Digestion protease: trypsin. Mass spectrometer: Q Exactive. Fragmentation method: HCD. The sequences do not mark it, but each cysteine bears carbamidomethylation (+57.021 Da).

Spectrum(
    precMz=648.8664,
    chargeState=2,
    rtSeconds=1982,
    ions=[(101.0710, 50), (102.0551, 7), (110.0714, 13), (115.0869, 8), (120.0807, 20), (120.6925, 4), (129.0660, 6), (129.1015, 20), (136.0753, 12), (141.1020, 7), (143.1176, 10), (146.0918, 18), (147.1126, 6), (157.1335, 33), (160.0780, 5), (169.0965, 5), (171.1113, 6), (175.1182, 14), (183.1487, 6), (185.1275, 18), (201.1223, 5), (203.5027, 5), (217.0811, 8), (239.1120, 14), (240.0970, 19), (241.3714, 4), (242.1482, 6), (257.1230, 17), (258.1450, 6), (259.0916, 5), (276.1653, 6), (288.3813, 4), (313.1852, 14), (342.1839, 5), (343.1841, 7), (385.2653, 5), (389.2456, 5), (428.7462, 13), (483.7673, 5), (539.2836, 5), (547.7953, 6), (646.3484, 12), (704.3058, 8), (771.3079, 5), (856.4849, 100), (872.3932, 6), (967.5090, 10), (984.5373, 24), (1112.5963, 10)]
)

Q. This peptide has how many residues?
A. Number of residues: 11.

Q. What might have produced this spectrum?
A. ALQQPLEQLTR
Confidence: 0.99

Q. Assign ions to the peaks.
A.
Q immonium 101.0710
E immonium 102.0551
a2+ 157.1335
y1+ 175.1182
b2+ 185.1275
int. LQ 242.1482
int. QQ 257.1230
y2+ 276.1653
b3+ 313.1852
y3+ 389.2456
y7++ 428.7462
y8-H2O++ 483.7673
y9-H2O++ 547.7953
y5+ 646.3484
y7+ 856.4849
y8-NH3+ 967.5090
y8+ 984.5373
y9+ 1112.5963

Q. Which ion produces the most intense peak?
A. What appears at m/z 856.4849 is y7+, namely the last 7 residues (PLEQLTR), charge 1+.

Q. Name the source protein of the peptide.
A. Rho guanine nucleotide exchange factor 40 (ARHGEF40, Q8TER5), residues 1203 to 1213.

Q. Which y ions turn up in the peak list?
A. y1, y2, y3, y5, y7, y8 and y9.

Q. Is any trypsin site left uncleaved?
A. There are none.